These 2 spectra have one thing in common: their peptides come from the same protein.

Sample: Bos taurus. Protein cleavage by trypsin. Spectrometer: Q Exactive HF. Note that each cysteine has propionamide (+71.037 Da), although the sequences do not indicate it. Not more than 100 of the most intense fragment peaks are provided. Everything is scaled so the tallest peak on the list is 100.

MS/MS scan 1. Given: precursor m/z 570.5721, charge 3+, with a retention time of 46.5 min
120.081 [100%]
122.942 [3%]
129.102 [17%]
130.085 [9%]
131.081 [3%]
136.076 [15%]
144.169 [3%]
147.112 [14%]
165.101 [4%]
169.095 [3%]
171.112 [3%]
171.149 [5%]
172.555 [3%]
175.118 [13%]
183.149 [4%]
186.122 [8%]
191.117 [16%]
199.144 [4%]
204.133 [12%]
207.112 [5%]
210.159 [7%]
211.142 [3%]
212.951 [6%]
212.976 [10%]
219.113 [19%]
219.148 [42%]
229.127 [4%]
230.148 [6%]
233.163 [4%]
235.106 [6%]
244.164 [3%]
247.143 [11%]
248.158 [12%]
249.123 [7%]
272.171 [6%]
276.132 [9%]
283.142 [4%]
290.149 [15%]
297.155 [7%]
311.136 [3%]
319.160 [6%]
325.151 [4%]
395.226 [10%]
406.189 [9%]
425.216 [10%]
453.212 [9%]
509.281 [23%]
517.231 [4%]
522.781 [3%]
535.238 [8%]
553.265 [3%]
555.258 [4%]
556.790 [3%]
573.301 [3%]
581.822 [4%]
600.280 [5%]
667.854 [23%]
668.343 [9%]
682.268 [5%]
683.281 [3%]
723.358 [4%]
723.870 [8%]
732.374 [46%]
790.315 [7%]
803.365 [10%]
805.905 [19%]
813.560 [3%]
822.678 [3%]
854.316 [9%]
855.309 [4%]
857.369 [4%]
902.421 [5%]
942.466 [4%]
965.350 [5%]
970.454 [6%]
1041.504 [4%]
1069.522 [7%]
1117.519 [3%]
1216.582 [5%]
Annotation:
mz,ion
147.112,y1
204.133,y2
319.160,y3
406.189,y4
535.238,y5
682.268,y6
854.316,y8
219.113,b2
290.149,b3
453.212,b4
600.280,b5
129.102,y1-18
130.085,y1-17
186.122,y2-18
790.315,y8-64
965.350,y9-17
191.117,a2
425.216,a4
120.081,immonium F
136.076,immonium Y
Top hit: FAAYFQQGDM(+15.99)ESN(+0.98)GK
How sure: secure

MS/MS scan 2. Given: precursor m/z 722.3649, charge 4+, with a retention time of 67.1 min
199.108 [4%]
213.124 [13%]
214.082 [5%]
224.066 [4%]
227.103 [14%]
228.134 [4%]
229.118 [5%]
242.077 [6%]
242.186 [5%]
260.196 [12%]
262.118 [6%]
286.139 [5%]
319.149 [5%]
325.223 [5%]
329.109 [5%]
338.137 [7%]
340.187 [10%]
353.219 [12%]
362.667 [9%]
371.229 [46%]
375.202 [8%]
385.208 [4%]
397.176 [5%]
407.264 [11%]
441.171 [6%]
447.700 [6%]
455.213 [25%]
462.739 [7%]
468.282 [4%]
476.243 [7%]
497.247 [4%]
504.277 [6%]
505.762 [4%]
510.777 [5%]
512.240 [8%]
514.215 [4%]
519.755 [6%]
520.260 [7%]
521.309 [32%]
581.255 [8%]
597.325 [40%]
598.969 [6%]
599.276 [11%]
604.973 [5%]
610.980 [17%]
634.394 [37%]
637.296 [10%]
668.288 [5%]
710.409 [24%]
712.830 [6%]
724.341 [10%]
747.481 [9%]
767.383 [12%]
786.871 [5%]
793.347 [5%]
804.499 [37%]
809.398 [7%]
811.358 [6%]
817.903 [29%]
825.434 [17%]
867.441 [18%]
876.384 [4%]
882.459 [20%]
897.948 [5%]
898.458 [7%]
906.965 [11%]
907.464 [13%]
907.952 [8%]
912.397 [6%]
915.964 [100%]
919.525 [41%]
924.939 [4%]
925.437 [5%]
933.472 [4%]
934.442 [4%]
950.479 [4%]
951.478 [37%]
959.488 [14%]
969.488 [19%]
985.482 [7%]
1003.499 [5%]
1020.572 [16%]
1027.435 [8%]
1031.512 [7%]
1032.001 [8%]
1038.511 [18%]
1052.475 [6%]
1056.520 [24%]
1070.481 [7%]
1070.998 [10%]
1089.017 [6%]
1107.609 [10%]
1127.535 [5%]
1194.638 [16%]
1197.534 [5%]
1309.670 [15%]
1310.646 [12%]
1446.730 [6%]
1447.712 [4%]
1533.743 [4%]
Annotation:
mz,ion
260.196,y2
407.264,y3
521.309,y4
634.394,y5
747.481,y6
804.499,y7
919.525,y8
1020.572,y9
1107.609,y10
1194.638,y11
1309.670,y12
1446.730,y13
1533.743,y14
767.383,y14(2+)
817.903,y15(2+)
867.441,y16(2+)
915.964,y17(2+)
610.980,y17(3+)
959.488,y18(2+)
1031.512,y20(2+)
1089.017,y21(2+)
242.186,b2
371.229,b3
468.282,b4
597.325,b5
710.409,b6
825.434,b7
882.459,b8
969.488,b9
1056.520,b10
1070.481,b21(2+)
504.277,y4-17
809.398,y15-17(2+)
906.965,y17-18(2+)
907.464,y17-17(2+)
950.479,y18-18(2+)
353.219,b3-18
951.478,b9-18
476.243,b9-18(2+)
1038.511,b10-18
519.755,b10-18(2+)
520.260,b10-17(2+)
924.939,b18-18(2+)
925.437,b18-17(2+)
199.108,int EP-28
227.103,int EP
228.134,int IN
229.118,int LD
262.118,int NF
286.139,int LDG
340.187,int IEP
375.202,int INF
385.208,int SPVT
441.171,int TSHD
455.213,int PELD
637.296,int PVTSHD
Top hit: KIEPELDGSSPVTSHDSSTN(+0.98)GLINFIK
How sure: secure

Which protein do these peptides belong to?
Glucose-6-phosphate isomerase (GPI, Q3ZBD7).

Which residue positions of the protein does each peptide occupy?
FAAYFQQGDMESNGK (348-362), KIEPELDGSSPVTSHDSSTNGLINFIK (524-550).

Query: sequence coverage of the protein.
covered=42; length=557 residues; coverage=8%